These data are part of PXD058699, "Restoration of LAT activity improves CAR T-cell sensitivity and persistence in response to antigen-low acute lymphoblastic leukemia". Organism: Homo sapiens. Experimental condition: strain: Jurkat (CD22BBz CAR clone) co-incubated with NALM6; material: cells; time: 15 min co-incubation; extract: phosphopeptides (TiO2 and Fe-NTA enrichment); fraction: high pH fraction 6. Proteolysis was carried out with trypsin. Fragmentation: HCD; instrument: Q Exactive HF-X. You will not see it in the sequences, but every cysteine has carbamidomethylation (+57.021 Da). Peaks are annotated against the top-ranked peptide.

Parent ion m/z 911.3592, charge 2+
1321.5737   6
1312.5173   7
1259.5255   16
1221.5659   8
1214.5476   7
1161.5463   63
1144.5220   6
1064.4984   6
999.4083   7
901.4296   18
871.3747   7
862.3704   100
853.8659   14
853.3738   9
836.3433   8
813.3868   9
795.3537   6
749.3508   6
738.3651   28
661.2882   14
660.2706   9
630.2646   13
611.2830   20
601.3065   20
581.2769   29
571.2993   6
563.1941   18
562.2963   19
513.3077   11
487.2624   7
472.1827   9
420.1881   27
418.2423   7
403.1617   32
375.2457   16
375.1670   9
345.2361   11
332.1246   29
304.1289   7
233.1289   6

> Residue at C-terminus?
That is arginine (R).

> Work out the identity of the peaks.
* 418.2423 = y3 +KDR
* 836.3433 = y6 +HNS[+79.9663]
* 999.4083 = y7 +Y
* 1259.5255 = y9 +PY
* 630.2646 = y9++
* 332.1246 = b3 +[-17.0265]-QGY
* 403.1617 = b4 +A
* 563.1941 = b5 +C
* 487.2624 = y4-H3PO4
* 601.3065 = y5-H3PO4
* 738.3651 = y6-H3PO4
* 901.4296 = y7-H3PO4
* 1064.4984 = y8-H3PO4
* 1161.5463 = y9-H3PO4
* 581.2769 = y9-H3PO4++
* 1321.5737 = y10-H3PO4
* 661.2882 = y10-H3PO4++
* 304.1289 = a3
* 375.1670 = a4
* 862.3704 = precursor-H3PO4++

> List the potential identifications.
1. [-17.0265]-QGYACPYYHNS[+79.9663]KDR (99%)